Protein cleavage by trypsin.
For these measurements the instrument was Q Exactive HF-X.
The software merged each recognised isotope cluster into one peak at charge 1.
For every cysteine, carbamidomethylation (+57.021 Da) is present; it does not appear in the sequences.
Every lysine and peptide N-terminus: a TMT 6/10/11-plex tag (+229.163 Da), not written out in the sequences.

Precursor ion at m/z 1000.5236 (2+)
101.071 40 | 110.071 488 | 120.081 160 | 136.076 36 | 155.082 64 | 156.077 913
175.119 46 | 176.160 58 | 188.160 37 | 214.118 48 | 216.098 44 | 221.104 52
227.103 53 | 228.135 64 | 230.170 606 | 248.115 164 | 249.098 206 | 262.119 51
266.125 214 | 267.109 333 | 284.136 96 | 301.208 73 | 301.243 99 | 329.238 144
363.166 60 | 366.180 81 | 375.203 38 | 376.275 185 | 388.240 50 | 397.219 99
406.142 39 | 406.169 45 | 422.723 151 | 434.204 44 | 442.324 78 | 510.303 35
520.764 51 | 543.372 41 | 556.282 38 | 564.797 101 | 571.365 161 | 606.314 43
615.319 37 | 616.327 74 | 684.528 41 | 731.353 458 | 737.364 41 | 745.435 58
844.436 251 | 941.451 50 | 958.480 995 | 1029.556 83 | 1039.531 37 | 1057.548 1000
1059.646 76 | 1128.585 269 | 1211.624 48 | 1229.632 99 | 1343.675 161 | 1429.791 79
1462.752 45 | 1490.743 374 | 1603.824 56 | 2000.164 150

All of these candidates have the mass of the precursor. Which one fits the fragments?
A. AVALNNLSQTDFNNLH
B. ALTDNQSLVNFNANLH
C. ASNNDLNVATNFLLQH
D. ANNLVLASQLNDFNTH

C fits best.

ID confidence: 99%
Peak assignments:
b8	1057.548
b7	958.480
y1	156.077
tag ion	230.170
H immonium	110.071
b5	731.353
b12	1490.743
y2-17	267.109
b9	1128.585
b6	844.436
y2-18	266.125
b11	1343.675
F immonium	120.081
b10	1229.632
y3	397.219
y2	284.136
a8	1029.556
b4	616.327
b1	301.208
internal LN	228.135
internal TNF	363.166
b13	1603.824
internal NF	262.119
b2	388.240
b7-17	941.451
b10-18	1211.624
internal NV	214.118
a12	1462.752
internal TN	216.098
internal ATNF	434.204
Q immonium	101.071
internal NFL	375.203
b8-18	1039.531
y4	510.303